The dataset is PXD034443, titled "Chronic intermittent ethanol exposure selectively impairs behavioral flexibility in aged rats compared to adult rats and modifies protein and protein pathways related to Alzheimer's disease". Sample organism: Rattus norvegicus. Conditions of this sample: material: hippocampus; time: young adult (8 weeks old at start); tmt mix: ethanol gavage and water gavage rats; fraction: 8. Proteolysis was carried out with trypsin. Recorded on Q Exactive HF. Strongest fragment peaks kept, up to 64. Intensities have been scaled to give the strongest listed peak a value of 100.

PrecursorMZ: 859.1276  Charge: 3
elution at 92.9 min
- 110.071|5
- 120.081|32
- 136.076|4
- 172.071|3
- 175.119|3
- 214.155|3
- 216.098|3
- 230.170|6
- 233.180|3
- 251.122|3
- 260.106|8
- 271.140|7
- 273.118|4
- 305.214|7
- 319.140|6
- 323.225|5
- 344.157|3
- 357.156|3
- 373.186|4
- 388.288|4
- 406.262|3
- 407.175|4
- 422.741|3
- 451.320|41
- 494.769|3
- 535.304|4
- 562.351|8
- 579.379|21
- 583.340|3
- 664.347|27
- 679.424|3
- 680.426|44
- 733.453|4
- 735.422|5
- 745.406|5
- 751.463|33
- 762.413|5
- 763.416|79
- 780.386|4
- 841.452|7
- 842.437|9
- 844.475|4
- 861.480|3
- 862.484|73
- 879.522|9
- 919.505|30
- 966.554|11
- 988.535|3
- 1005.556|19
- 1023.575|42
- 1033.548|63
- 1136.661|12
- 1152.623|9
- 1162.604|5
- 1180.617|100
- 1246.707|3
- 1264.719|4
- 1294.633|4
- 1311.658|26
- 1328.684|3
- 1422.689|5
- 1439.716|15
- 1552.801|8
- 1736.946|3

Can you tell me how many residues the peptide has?
Peptide length = 18 residues.

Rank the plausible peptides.
1. (+304.21)-TEEVVGNFMQIGSQATQK(+304.21) | confident, 99%

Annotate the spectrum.
1180.617 is b8, 763.416 is b4, 862.484 is b5, 1033.548 is b7, 680.426 is y3, 1023.575 is y7, 451.320 is y1, 751.463 is y4, 120.081 is imm. F, 919.505 is b6, 664.347 is b3, 1311.658 is b9, 579.379 is y2, 1005.556 is y7-H2O, 1439.716 is b10, 1136.661 is y8, 966.554 is y6, 1152.623 is a8, 879.522 is y5, 1552.801 is b11, 562.351 is y2-NH3, 260.106 is int. MQ, 305.214 is intact tag, 271.140 is int. VGN, 319.140 is int. GNF, 1422.689 is b10-NH3, 745.406 is b4-H2O, 1162.604 is b8-H2O, 735.422 is a4, 844.475 is b5-H2O, 1264.719 is y9, 273.118 is int. GSQ, 733.453 is y4-H2O, 535.304 is b2, 1294.633 is b9-NH3, 407.175 is int. FMQ, 172.071 is int. GN, 216.098 is int. SQ, 406.262 is b1, 1246.707 is y9-H2O, 344.157 is int. GSQA

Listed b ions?
b1, b2, b3, b4, b5, b6, b7, b8, b9, b10 and b11.

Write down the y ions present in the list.
y1, y2, y3, y4, y5, y6, y7, y8 and y9.

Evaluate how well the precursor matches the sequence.
With a calculated m/z of 859.1276, the error comes to 0.0 ppm.

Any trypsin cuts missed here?
Missed sites: 0.